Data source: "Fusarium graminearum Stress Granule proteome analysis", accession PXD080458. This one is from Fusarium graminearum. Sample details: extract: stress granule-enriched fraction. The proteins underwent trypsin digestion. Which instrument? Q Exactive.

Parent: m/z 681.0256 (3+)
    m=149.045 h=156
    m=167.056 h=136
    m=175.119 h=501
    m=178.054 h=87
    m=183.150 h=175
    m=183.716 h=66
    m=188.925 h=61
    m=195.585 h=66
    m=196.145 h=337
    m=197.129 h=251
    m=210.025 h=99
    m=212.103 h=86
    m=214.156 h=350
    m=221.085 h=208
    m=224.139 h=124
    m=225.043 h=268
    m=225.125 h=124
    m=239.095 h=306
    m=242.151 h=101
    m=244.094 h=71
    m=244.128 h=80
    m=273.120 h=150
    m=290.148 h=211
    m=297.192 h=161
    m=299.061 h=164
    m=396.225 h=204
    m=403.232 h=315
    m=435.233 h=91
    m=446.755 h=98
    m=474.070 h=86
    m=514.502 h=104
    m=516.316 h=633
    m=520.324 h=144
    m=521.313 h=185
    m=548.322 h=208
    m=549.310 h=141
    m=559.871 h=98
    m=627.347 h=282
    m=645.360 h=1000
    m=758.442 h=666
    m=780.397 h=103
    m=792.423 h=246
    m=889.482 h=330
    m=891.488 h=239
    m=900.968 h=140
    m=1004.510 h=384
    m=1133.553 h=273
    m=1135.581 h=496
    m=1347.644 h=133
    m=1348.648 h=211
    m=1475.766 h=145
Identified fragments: 175.12 = y1+ | 212.10 = internal-GGP | 214.16 = a2+ | 224.14 = b2-H2O+ | 225.13 = b2-NH3+ | 242.15 = b2+ | 244.13 = internal-KD | 273.12 = y2-NH3+ | 290.15 = y2+ | 396.23 = b8-H2O++ | 403.23 = y3+ | 435.23 = b5-H2O+ | 516.32 = y4+ | 548.32 = b6-H2O+ | 549.31 = b6-NH3+ | 627.35 = y5-H2O+ | 645.36 = y5+ | 758.44 = y6+ | 792.42 = b8-NH3+ | 889.48 = y7+ | 891.49 = b9-NH3+ | 1004.51 = y8+ | 1133.55 = y9+ | 1347.64 = y11+ | 1348.65 = y11+ isotope
Rank 1: QLGGPIKDVEDMLELIDR
Confidence in the match: 0.99
PTMs: none
Theoretical neutral mass: 2040.0561 Da
Precursor error: -0.6 ppm
Matched intensity: 63%
Cleavages seen: 11 of 17
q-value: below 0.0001
Organism: Gibberella zeae
Neutral mass: 2040.055 Da
Order not fixed by the main ion series: Q1-L2, G3-K7, D8-V9